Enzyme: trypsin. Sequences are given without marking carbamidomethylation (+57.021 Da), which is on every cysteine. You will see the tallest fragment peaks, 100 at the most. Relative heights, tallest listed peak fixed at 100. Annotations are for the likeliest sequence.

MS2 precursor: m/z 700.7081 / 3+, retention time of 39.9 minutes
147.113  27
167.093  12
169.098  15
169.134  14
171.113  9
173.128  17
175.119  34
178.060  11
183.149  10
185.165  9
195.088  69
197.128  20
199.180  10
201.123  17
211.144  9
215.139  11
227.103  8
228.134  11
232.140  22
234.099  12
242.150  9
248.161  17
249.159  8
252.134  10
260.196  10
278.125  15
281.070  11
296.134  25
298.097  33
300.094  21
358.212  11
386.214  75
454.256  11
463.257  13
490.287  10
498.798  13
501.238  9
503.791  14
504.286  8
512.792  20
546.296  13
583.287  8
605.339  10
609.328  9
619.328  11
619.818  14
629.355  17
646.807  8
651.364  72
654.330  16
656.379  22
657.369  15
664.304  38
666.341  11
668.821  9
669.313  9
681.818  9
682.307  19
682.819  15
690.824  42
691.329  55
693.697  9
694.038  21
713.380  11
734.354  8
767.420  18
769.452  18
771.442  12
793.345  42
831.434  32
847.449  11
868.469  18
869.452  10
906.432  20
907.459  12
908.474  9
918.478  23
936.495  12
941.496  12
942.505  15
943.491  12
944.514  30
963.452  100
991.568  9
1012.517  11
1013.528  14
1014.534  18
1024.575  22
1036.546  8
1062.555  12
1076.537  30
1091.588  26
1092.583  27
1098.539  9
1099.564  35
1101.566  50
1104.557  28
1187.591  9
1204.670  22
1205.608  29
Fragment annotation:
m/z 175.12: y1
m/z 386.21: y3
m/z 454.26: b9-H2O++
m/z 463.26: b9++
m/z 501.24: y4
m/z 503.79: b10-H2O++
m/z 512.79: b10++
m/z 664.30: y5
m/z 793.35: y6
m/z 906.43: y7
m/z 908.47: b9-NH3
m/z 963.45: y8
m/z 1024.58: b10
m/z 1076.54: y9
Proposed peptide: NKKDGIPATVIGIEYDPNR (99%)
Error: +0.6 ppm; Backbone bonds with an ion: 9 of 18; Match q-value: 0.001; Measured neutral mass: 2099.102 Da